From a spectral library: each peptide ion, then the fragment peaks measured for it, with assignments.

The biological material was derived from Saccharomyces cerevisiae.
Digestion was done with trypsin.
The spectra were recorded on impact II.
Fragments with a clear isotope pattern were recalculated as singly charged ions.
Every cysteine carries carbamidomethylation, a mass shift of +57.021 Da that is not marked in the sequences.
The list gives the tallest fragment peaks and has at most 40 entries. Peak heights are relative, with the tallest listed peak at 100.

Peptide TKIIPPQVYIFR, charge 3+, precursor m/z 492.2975
210.026=9
212.137=10 = b2-H2O
214.666=5
230.153=25 = b2
249.159=14 = YI-CO internal
254.149=7
262.053=10
263.190=6
277.155=5 = YI internal
295.176=11
305.161=28 = y2-NH3
312.046=5
322.188=12 = y2
323.171=30 = PPQ internal
325.223=6 = b3-H2O
327.202=11
343.235=50 = b3
355.279=7
367.238=6
383.265=19
435.274=25 = y3
453.248=12 = y7-NH3²⁺
457.319=5
537.340=10
553.359=12
553.372=29 = b5
598.336=100 = y4
650.425=26 = b6
665.396=14
697.402=59 = y5
778.484=17 = b7
808.438=22 = y6-NH3
825.456=9 = y6
826.470=7
887.474=5
905.483=13 = y7-NH3
922.525=8 = y7
974.976=6
1019.567=56 = y8
2092.189=24
Est. probability: 0.99

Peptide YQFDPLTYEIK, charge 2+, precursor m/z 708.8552
229.129=6
246.154=6
260.195=11 = y2
264.135=15 = a2
272.123=8
275.101=23 = b2-NH3
276.134=5 = QF internal
292.129=100 = b2
298.139=12
302.153=10
312.191=7 = PLT internal
316.152=8
371.233=8 = y3-H2O
374.138=6
375.202=5 = y6-NH3²⁺
389.233=7 = y3
394.161=7 = TYE internal
439.202=6 = b3
446.238=11
552.301=13 = y4
554.224=8 = b4
604.297=15 = PLTYE internal
606.268=17
654.355=6
717.384=8 = PLTYEI internal
719.322=7
769.330=21
863.487=83 = y7
866.397=10
978.513=44 = y8
1125.585=87 = y9
1235.634=32 = y10-H2O
1236.605=6 = y10-NH3
1253.631=6 = y10
1305.688=15
1382.666=11
1399.686=10
1536.895=5
1834.061=8
2020.192=7
Est. probability: 0.99

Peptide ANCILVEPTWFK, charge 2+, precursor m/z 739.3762
210.029=44
249.162=44
255.113=43
260.044=56
262.087=48
268.189=66
274.053=58
274.117=91
281.054=50
284.117=60
288.166=62
290.171=59
316.924=52
329.090=45 = b3-NH3
346.116=98 = b3
349.136=71
352.206=39
368.197=46
371.127=38
459.207=52 = b4
470.264=67
532.284=51
572.280=55 = b5
602.277=45
612.323=45
630.796=46
646.834=67 = y10²⁺
678.365=52 = y5
682.336=46
687.299=39
689.382=42
711.001=45
807.408=46 = y6
878.435=40
901.476=40
973.520=49
1085.590=52
1109.510=49
1132.633=100 = y9
1670.858=67
Est. probability: 0.99